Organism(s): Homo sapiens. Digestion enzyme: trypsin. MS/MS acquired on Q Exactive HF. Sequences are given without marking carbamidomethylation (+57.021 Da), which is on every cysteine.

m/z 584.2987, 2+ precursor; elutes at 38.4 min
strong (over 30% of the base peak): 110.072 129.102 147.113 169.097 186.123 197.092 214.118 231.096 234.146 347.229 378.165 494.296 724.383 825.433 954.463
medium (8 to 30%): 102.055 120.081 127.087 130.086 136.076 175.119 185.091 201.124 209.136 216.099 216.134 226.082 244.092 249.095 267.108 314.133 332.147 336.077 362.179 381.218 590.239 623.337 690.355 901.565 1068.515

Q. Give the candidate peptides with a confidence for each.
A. VNETTEFLSK [very high]

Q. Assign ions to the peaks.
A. 147.113 is y1, 234.146 is y2, 347.229 is y3, 494.296 is y4, 623.337 is y5, 724.383 is y6, 825.433 is y7, 954.463 is y8, 1068.515 is y9, 214.118 is b2, 129.102 is y1-H2O, 130.086 is y1-NH3, 216.134 is y2-H2O, 197.092 is b2-NH3, 186.123 is a2, 201.124 is LS internal, 216.099 is NE-CO internal, 226.082 is NE-H2O internal, 231.096 is ET internal, 244.092 is NE internal, 378.165 is TEF internal, 102.055 is immonium E, 120.081 is immonium F

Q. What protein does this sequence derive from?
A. Protein mono-ADP-ribosyltransferase PARP4 (PARP4, Q9UKK3), residues 420 to 429.

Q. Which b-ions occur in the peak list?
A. b2.